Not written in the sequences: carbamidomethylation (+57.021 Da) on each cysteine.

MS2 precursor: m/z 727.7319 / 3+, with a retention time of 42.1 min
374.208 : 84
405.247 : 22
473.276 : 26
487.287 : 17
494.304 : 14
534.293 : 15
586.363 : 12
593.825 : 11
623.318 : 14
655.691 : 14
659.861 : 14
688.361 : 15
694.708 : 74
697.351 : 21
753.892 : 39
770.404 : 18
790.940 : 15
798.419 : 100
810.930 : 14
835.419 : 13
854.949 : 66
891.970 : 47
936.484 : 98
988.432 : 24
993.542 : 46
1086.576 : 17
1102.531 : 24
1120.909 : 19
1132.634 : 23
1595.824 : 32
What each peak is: 494.304 (y4), 993.542 (y8), 1595.824 (y14), 798.419 (y14(2+)), 854.949 (y15(2+) +I), 936.484 (y16(2+) +Y), 694.708 (y18(3+) +PL), 473.276 (b4), 586.363 (b5 +I), 374.208 (internal-PLY), 534.293 (internal-LEKY)
Assignment: VPLYIGSTEEVEKLEKYLA
Posterior probability: 0.90
Also possible: -
Theoretical neutral mass: 2180.1617 Da | Intensity explained: 60% | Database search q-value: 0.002 | Observed mass: 2180.174 Da

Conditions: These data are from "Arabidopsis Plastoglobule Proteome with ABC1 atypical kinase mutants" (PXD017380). Organism: Arabidopsis thaliana. Experimental condition: strain: Col-0; time: 2.5 weeks growth; medium: soil, 16 hour photoperiod. Digestion of the proteins employed trypsin. The data come from Q Exactive.